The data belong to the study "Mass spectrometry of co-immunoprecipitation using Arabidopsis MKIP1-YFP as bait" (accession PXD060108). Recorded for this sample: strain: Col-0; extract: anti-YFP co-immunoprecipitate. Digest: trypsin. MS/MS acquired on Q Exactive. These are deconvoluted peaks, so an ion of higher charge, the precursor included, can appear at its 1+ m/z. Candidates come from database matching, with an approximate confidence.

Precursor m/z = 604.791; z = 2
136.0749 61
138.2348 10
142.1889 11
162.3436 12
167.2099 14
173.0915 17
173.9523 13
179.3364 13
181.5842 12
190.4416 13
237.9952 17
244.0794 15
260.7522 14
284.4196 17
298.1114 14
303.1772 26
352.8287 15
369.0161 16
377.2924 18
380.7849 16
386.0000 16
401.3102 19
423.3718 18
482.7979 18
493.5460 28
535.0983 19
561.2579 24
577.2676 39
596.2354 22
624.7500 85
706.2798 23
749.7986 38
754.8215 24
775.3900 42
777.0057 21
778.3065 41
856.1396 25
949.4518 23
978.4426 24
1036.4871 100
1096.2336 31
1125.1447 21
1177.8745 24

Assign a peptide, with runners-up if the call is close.
ATSSSTIEEQR
Probability correct: 0.99

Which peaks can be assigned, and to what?
173.09 -> b2; 303.18 -> y2; 561.26 -> y4; 775.39 -> y6; 949.45 -> y8; 1036.49 -> y9

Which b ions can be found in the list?
b2.

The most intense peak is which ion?
m/z 1036.4871 corresponds to y9, i.e. the last 9 residues (SSSTIEEQR), charge 1+.

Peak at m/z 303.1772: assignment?
It is y2 at m/z 303.1772: the last 2 residues (QR), charge 1+.